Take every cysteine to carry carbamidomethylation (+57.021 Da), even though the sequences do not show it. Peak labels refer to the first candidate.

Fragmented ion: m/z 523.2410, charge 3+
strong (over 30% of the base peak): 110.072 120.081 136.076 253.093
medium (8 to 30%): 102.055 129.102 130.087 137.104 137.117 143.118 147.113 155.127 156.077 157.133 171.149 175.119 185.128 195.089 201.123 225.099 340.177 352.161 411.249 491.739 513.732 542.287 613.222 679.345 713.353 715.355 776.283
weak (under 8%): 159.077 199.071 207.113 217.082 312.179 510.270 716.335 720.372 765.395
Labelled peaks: 175.119: y1 +R, 312.179: y2 +H, 411.249: y3 +V, 542.287: y4 +M, 679.345: y5 +H, 340.177: y5(2+), 195.089: b2 +HG, 613.222: b6, 776.283: b7 +Y, 199.071: internal SE-18, 217.082: internal SE, 102.055: imm E, 110.072: imm H, 136.076: imm Y
Best match: HGSSEDYLHMVHR [99%]
Mods: none
Molecular formula: C66H98N22O21S
Mass error: +0.9 ppm
Intensity explained: 47%
Bonds covered: 8 of 12

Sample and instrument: Sampled organism(s): Homo sapiens. Sample details: material: formalin-fixed paraffin-embedded tumor tissue; clinical group: diffuse large B-cell lymphoma; mixed: patient tumor and super-SILAC cell line standard; extract: tryptic peptides, strong anion exchange fractionation. Proteolytic enzyme: trypsin. Tandem mass spectra were obtained by HCD.